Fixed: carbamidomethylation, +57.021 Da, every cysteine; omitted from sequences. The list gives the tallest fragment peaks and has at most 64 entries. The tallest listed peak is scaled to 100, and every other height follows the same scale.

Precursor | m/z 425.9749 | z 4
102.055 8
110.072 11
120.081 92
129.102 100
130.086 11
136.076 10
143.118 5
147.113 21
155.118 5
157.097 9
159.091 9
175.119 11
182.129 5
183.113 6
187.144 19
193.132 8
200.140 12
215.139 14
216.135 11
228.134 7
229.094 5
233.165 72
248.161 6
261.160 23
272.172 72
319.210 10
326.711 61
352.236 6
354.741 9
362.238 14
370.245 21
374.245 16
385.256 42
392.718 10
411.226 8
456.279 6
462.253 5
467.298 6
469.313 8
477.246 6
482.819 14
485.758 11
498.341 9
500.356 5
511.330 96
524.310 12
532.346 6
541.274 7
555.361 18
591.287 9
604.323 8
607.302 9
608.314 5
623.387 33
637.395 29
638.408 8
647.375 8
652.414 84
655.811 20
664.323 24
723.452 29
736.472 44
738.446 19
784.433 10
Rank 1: LFINNEWHDAVSKK
Assignment confidence: 0.99
PTMs: none
Identified fragments:
  102.055 imm. E
  110.072 imm. H
  120.081 imm. F
  129.102 y(1)-H2O
  130.086 y(1)-NH3
  147.113 y(1)
  159.091 imm. W
  233.165 a(2)
  261.160 b(2)
  362.238 y(3)
  374.245 b(3)
  392.718 y(7) 2+
  477.246 y(8)-NH3 2+
  485.758 y(8) 2+
  532.346 y(5)
  541.274 y(9)-H2O 2+
  607.302 y(10) 2+
  647.375 y(6)
  655.811 y(11)-NH3 2+
  664.323 y(11) 2+
  784.433 y(7)

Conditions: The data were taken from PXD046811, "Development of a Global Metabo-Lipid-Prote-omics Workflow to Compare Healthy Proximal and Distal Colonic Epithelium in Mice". Taxon: Mus musculus. Conditions of this sample: genotype: wild type; health: healthy. Cleavage enzyme: trypsin. Precursors were fragmented using HCD; instrument: Q Exactive HF-X.